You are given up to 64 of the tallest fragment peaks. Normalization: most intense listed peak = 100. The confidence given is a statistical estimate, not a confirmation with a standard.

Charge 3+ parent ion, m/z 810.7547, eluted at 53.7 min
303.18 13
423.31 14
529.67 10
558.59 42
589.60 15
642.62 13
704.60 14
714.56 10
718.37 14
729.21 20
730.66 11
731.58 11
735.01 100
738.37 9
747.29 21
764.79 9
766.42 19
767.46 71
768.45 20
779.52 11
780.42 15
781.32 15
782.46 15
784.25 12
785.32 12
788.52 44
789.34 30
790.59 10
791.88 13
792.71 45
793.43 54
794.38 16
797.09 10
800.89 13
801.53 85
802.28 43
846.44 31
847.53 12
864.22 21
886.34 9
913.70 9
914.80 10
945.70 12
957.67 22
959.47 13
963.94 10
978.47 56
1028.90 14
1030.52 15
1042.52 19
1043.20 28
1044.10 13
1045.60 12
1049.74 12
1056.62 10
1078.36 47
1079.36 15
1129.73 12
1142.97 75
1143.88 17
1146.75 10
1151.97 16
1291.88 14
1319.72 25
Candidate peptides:
- LDRQFADVLAAANANRVEEAEK [99%]
Mods: none | Molecular formula: C103H168N32O36 | Theoretical neutral mass: 2429.2299 Da | Error: +5.1 ppm | Intensity explained: 33% | Backbone bonds with an ion: 12 of 21 | Observed mass: 2429.242 Da | Residues whose order the peaks leave open: L1-D2, R3-Q4, A6-D7, V8-A10, A11-N13, A14-R16
Fragment annotation:
y5(2+) 303.18
y20(3+) 735.01
y15(2+) 792.71
b7 846.44
b7+i 847.53
b16(2+) 864.22
y17(2+) 886.34
b17(2+) 913.70
y18(2+) 959.47
b18(2+) 978.47
b19(2+) 1042.52
y9 1045.60
b20(2+) 1078.36
b10 1129.73
b21(2+) 1142.97

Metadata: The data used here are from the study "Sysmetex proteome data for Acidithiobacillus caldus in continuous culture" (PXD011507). The sample derives from Acidithiobacillus caldus. Sample details: strain: DSM 8584; genome: GCF_000175575.2; setting: axenic continuous culture, 38 °C; medium: Mackintosh basal salt medium with 5 mM potassium tetrathionate, pH 2.0. The digestion used trypsin. The measurements used LTQ Orbitrap Elite as the mass spectrometer and CID for fragmentation. Fragment m/z values are accurate only to about 0.5.